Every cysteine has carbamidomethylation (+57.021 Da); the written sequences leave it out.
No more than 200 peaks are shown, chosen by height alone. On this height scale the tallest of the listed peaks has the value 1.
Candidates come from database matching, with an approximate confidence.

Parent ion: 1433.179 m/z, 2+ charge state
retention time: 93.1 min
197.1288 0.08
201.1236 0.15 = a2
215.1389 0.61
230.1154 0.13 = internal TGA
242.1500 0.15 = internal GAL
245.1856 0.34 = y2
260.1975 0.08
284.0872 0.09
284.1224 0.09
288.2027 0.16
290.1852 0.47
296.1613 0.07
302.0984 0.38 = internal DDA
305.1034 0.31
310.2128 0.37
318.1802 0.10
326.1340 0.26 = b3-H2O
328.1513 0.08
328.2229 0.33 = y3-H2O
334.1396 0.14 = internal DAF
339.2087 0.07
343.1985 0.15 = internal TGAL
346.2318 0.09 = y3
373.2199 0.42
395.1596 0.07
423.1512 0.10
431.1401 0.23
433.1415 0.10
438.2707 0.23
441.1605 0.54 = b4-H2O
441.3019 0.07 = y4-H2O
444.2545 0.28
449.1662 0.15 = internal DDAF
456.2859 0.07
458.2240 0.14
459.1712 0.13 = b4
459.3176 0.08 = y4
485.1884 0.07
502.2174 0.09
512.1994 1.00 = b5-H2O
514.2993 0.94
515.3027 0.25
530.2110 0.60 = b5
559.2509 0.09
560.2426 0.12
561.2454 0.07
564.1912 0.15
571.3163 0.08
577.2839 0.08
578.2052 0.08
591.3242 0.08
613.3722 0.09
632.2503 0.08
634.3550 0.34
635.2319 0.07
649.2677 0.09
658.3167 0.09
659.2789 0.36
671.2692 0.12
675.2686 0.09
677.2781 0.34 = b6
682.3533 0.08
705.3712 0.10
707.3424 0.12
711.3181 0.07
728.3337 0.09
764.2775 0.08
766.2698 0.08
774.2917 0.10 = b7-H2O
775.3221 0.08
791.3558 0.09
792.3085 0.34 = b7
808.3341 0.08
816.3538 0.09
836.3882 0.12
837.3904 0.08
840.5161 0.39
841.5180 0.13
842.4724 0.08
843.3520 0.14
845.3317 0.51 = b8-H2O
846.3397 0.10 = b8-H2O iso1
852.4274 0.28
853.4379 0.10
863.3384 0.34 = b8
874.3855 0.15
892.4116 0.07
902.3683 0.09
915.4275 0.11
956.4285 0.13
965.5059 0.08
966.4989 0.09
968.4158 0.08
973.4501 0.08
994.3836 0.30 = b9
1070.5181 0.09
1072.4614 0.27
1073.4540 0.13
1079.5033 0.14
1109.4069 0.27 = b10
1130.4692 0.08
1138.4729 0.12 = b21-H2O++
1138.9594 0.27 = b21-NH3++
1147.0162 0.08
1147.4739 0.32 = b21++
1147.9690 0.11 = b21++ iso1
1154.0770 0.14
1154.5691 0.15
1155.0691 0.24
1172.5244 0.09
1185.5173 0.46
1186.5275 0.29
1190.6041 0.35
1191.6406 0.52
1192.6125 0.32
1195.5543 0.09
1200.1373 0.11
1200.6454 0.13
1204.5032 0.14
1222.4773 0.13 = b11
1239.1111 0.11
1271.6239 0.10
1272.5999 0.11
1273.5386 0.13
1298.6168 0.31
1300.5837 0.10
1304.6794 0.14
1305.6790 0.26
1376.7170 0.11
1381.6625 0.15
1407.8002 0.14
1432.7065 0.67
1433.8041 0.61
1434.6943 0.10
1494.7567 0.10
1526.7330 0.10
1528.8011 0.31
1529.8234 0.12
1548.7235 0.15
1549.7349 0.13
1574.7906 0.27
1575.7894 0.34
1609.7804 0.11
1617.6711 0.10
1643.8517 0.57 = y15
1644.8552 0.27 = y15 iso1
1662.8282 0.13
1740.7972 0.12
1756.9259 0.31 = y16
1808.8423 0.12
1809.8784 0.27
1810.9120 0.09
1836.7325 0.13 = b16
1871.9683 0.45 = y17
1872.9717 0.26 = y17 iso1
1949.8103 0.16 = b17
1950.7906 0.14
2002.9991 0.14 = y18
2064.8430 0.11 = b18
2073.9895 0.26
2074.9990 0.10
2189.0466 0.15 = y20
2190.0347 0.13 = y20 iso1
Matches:
  EVDDAFDAMDIDDNNRIDTGALITLL (very high)
PTMs: none; Theoretical neutral mass: 2864.3386 Da; Share of listed intensity explained: 34%; Source protein: EF-hand domain-containing protein (PSYICH_LOCUS14767, A0A9P0D530); Protein positions: 162-187; Precursor neutral mass: 2864.343 Da; Stretches of unproven order: E1-D4, D12-R16, T19-A21

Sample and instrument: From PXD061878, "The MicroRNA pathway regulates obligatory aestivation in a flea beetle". Biological source: Psylliodes chrysocephalus. Experimental condition: material: whole body, adult females (pool of 4). Proteolytic enzyme: trypsin. Spectra from Q Exactive, fragmentation method HCD.